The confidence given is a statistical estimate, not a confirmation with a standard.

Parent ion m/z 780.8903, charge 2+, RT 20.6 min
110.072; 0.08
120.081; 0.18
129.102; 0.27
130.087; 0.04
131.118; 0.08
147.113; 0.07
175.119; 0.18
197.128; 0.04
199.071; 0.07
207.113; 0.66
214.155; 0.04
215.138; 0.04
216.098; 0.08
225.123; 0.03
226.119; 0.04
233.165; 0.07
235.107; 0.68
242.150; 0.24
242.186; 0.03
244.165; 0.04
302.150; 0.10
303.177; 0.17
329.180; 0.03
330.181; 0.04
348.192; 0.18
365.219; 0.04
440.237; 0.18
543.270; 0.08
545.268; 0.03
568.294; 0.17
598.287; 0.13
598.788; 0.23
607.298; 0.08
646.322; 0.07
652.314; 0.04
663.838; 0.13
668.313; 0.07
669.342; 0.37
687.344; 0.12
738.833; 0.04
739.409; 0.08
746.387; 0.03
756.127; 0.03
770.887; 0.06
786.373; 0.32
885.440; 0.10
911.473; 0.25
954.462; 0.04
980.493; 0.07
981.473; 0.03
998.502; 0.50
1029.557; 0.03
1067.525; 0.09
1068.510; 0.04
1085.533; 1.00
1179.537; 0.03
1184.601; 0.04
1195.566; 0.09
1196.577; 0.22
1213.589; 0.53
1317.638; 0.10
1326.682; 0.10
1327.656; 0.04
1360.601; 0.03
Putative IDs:
* SFIQSSELTQHQR (confidence 0.99)
Modified residues: none
Calculated mass: 1559.7692 Da
Intensity explained: 76%
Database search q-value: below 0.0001
Source protein: Zinc finger protein 629 (ZNF629, Q9UEG4)
Taxon: Homo sapiens
Peaks accounted for:
y1: 175.119
y2: 303.177
y3: 440.237
y4: 568.294
y5: 669.342
y7: 911.473
y8: 998.502
y9: 1085.533
y9²⁺: 543.270
y10: 1213.589
y10²⁺: 607.298
y11: 1326.682
y11²⁺: 663.838
b2: 235.107
b3: 348.192
y5-NH3: 652.314
y8-H2O: 980.493
y8-NH3: 981.473
y9-H2O: 1067.525
y9-NH3: 1068.510
y10-NH3: 1196.577
y10-H2O²⁺: 598.287
y10-NH3²⁺: 598.788
b3-H2O: 330.181
b5-H2O: 545.268
a2: 207.113
LT-H2O internal: 197.128
IQ-CO internal: 214.155
LT internal: 215.138
QS internal: 216.098
IQ internal: 242.150
IQS internal: 329.180
H immonium: 110.072
F immonium: 120.081

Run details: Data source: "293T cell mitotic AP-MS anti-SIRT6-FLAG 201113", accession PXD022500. The sample material stems from Homo sapiens. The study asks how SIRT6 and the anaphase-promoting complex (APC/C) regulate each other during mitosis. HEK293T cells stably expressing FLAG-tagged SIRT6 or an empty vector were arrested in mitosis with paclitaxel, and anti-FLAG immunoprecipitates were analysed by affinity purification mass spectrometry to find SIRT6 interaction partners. Sample conditions: strain: HEK293T; material: cells; treatment: paclitaxel (mitotic arrest); time: mitosis; medium: DMEM with 10% fetal bovine serum; extract: anti-FLAG immunoprecipitation, in-gel digest. The digest was prepared with trypsin. Instrument = Q Exactive HF; fragmentation = HCD.